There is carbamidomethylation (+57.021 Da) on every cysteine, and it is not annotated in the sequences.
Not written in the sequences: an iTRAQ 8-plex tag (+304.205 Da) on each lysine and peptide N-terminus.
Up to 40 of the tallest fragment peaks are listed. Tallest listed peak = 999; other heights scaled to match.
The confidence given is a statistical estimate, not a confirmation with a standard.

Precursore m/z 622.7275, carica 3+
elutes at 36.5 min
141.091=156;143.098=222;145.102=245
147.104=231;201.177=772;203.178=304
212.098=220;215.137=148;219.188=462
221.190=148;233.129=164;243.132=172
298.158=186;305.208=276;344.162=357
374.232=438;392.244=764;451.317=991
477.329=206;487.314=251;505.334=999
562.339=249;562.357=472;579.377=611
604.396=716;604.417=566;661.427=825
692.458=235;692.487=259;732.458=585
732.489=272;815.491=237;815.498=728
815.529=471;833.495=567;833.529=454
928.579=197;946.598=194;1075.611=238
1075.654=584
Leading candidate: SIVGATLEVIQK
Probability: 99%
Other possibilities: none close
Mods: only the fixed ones
Theoretical neutral mass: 1865.1447 Da
Error: +8.5 ppm
Share of listed intensity explained: 52%
Bond coverage: 11 of 11
Neutral mass: 1865.161 Da
Labelled peaks: int. TL = 215.14, int. LE = 243.13, b(1) = 392.24, y(1) = 451.32, a(2) = 477.33, b(2)-H2O = 487.31, b(2) = 505.33, y(2)-NH3 = 562.36, y(2) = 579.38, b(3) = 604.40, b(4) = 661.43, y(3) = 692.46, b(5) = 732.46, b(6)-H2O = 815.49, b(6) = 833.50, b(7)-H2O = 928.58, b(7) = 946.60, b(8) = 1075.61

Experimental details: The sample was taken from Arachis hypogaea. Sample details: run type: fraction series; material: shell; extract: high-pH reversed-phase peptide fraction; itraq channels: mixed treatment conditions. Protein cleavage by trypsin. Data acquired on TripleTOF 5600.